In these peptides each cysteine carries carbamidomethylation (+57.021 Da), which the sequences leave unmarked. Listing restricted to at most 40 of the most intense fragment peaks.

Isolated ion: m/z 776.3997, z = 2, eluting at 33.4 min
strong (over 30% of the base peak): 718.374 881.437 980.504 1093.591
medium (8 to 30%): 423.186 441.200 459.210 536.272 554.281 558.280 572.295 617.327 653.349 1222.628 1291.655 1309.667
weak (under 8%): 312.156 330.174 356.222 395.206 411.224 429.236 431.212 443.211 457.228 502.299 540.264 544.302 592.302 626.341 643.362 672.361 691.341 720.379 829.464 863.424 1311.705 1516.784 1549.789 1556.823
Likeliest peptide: ELSELVYTDVLDR [99%]
Calculated mass: 1550.7828 Da
Matched intensity: 82%
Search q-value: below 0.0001
Protein's organism: Homo sapiens
Precursor neutral mass: 1550.785 Da
Residues whose order the peaks leave open: E1-L2, V10-R13
Fragment matches: b3-H2O (312.156) | internal SELV (429.236) | a4 (431.212) | b4-H2O (441.200) | internal DVLD (443.211) | b4 (459.210) | y4 (502.299) | a5 (544.302) | b5-H2O (554.281) | b5 (572.295) | y5 (617.327) | b6-H2O (653.349) | y6 (718.374) | y7-H2O (863.424) | y7 (881.437) | y8 (980.504) | y9 (1093.591) | y10 (1222.628) | y11-H2O (1291.655) | y11 (1309.667)

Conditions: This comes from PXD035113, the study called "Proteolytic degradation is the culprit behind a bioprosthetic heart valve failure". Sample: Homo sapiens. The proteins were cleaved with trypsin. Spectra were acquired on maXis.